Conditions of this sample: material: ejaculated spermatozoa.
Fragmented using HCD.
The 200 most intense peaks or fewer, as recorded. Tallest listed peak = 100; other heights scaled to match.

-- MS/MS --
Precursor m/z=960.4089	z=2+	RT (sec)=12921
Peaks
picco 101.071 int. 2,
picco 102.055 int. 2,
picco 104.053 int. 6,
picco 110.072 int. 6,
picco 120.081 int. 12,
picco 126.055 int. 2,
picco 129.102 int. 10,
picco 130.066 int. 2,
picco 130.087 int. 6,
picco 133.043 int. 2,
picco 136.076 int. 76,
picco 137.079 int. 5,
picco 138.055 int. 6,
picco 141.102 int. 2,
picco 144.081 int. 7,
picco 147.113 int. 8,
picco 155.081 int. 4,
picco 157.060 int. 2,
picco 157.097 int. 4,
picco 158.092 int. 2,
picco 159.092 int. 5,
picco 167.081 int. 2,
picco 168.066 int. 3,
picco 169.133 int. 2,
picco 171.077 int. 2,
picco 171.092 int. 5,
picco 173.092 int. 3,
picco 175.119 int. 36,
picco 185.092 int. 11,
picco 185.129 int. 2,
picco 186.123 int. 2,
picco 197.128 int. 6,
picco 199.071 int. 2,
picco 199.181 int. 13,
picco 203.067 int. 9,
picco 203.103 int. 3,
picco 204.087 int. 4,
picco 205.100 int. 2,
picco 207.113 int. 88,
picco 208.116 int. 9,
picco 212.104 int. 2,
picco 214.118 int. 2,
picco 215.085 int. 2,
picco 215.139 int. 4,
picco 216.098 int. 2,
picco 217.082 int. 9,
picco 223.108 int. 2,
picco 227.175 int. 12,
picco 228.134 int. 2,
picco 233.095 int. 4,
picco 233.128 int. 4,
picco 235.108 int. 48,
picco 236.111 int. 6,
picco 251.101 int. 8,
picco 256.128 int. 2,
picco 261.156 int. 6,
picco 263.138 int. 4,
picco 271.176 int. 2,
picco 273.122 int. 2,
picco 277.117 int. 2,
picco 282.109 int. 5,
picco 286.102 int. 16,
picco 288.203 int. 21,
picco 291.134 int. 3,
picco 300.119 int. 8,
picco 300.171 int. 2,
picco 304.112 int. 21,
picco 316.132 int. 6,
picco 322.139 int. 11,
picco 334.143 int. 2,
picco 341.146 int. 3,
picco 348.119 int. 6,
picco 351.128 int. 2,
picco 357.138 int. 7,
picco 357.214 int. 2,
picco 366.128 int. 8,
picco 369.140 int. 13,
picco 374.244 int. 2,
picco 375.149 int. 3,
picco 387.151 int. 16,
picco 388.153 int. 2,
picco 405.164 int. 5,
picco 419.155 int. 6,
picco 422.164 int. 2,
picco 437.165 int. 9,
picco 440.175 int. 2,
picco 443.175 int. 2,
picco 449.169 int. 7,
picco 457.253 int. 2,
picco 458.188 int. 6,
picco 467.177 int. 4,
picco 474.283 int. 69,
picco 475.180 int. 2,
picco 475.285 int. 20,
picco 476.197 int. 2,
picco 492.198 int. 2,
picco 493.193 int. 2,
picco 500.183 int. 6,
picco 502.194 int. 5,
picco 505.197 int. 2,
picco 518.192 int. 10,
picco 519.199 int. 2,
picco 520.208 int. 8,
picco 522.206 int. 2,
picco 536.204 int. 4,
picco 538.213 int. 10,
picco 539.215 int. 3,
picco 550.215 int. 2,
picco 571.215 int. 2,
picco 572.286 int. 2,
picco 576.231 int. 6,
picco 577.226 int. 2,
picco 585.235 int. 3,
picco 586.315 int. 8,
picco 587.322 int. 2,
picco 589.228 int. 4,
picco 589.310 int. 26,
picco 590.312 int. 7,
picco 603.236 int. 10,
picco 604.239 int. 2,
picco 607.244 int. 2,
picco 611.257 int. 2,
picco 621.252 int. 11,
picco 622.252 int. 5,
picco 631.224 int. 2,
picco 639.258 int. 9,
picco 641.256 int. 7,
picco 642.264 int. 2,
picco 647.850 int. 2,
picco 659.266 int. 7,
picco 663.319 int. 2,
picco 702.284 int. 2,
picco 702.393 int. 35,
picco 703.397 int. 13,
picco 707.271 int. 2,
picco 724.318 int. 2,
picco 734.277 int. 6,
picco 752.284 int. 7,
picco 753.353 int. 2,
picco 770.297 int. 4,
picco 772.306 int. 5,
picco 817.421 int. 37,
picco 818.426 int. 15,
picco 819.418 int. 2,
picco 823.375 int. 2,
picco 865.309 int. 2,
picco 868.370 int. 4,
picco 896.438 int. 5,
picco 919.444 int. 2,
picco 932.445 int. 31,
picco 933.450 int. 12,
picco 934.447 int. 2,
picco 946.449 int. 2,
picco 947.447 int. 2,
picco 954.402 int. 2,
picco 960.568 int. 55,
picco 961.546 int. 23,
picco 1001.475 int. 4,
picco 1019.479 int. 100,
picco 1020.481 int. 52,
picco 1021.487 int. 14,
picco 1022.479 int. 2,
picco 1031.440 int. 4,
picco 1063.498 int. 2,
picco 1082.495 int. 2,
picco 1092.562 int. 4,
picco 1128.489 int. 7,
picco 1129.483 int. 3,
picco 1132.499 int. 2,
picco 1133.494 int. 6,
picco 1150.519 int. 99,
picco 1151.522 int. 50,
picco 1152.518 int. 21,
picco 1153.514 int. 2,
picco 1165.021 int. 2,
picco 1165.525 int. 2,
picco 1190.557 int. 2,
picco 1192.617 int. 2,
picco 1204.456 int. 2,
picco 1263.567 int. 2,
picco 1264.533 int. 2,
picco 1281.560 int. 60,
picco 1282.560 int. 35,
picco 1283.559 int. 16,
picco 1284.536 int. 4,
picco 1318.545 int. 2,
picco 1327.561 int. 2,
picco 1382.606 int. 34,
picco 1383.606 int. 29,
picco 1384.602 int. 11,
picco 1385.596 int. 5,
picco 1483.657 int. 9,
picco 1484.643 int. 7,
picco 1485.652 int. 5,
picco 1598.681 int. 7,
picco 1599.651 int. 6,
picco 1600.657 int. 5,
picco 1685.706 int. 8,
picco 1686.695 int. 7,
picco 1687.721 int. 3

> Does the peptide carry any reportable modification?
No, none.

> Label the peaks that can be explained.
{"175.119": "y1+", "288.203": "y2+", "474.283": "y3+", "589.310": "y4+", "702.393": "y5+", "817.421": "y6+", "932.445": "y7+", "1019.479": "y8+", "1150.519": "y9+", "1281.560": "y10+", "1382.606": "y11+", "1483.657": "y12+", "1598.681": "y13+", "1685.706": "y14+", "235.108": "b2+", "322.139": "b3+", "437.165": "b4+", "538.213": "b5+", "639.258": "b6+", "770.297": "b7+", "158.092": "y1-NH3+", "271.176": "y2-NH3+", "457.253": "y3-NH3+", "572.286": "y4-NH3+", "1001.475": "y8-H2O+", "1132.499": "y9-H2O+", "1133.494": "y9-NH3+", "1264.533": "y10-NH3+", "419.155": "b4-H2O+", "520.208": "b5-H2O+", "621.252": "b6-H2O+", "207.113": "a2+", "185.092": "internal-TT-H2O", "199.071": "internal-DT-H2O", "203.067": "internal-SD", "203.103": "internal-TT", "205.100": "internal-TM-CO", "215.085": "internal-TM-H2O", "217.082": "internal-DT", "223.108": "internal-YS-CO", "233.095": "internal-TM", "251.101": "internal-YS", "286.102": "internal-SDT-H2O", "300.171": "internal-WL", "304.112": "internal-SDT", "316.132": "internal-TTM-H2O", "334.143": "internal-TTM", "348.119": "internal-YSD-H2O", "366.128": "internal-YSD", "405.164": "internal-SDTT", "449.169": "internal-DTTM", "467.177": "internal-YSDT", "104.053": "imm(M)", "136.076": "imm(Y)", "159.092": "imm(W)", "137.079": "imm(Y) 13C", "208.116": "a2+ 13C", "236.111": "b2+ 13C", "475.285": "y3+ 13C", "539.215": "b5+ 13C", "590.312": "y4+ 13C", "622.252": "b6-H2O+ 13C", "703.397": "y5+ 13C", "818.426": "y6+ 13C", "933.450": "y7+ 13C", "934.447": "y7+ 13C2", "1020.481": "y8+ 13C", "1021.487": "y8+ 13C2", "1151.522": "y9+ 13C", "1152.518": "y9+ 13C2", "1153.514": "y9+ 13C3", "1282.560": "y10+ 13C", "1283.559": "y10+ 13C2", "1383.606": "y11+ 13C", "1384.602": "y11+ 13C2", "1385.596": "y11+ 13C3", "1686.695": "y14+ 13C"}

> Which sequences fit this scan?
AYSDTTMMSDDIDWLR, very strong, 99%